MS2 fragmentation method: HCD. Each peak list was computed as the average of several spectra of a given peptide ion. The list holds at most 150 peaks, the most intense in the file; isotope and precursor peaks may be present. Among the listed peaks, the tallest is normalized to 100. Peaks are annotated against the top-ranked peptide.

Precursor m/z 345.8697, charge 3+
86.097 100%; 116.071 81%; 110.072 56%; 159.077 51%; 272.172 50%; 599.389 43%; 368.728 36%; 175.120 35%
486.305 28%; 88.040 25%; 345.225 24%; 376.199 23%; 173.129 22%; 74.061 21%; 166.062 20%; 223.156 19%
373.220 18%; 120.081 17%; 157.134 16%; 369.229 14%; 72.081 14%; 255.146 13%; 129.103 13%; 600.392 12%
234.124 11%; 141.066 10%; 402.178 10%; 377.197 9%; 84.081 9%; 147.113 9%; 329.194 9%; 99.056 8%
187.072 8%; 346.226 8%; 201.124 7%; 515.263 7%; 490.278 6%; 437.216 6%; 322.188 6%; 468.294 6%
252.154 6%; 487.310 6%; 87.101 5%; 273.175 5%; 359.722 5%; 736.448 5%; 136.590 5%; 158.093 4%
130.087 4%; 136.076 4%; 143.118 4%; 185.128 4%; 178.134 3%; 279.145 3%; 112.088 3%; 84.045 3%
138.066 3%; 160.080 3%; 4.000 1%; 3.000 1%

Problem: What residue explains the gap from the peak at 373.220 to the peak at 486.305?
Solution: The residue matching the gap of 113.085 is leucine or isoleucine (L/I), residue mass 113.084.

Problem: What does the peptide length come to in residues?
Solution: A total of 9 residues.

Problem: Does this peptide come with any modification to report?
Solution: Nope.

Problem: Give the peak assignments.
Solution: [(74.06, "imm(T)"), (86.10, "imm(L/I)"), (87.10, "imm(L/I) M+1"), (88.04, "a1"), (110.07, "imm(H)"), (112.09, "imm(R-17)"), (136.59, "y2(2+)"), (157.13, "int AI-28"), (158.09, "y1-17"), (159.08, "a2"), (160.08, "a2 M+1"), (175.12, "y1"), (185.13, "int AI"), (187.07, "b2"), (255.15, "y2-17"), (272.17, "y2"), (273.18, "y2 M+1"), (322.19, "int AIH"), (359.72, "y6-18(2+)"), (368.73, "y6(2+)"), (369.23, "y6(2+) M+1"), (373.22, "y3"), (437.22, "b4"), (468.29, "y4-18"), (486.31, "y4"), (487.31, "y4 M+1"), (599.39, "y5"), (600.39, "y5 M+1"), (736.45, "y6")]

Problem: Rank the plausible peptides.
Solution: DAIHLLTPR (very strong, 99%)

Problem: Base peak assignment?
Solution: Peak at m/z 86.097, assigned imm(L/I): the immonium ion of leucine or isoleucine.

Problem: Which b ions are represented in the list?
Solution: b2 and b4.

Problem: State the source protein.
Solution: Galactarate dehydratase (L-threo-forming) (garD, P39829), residues 327 to 335.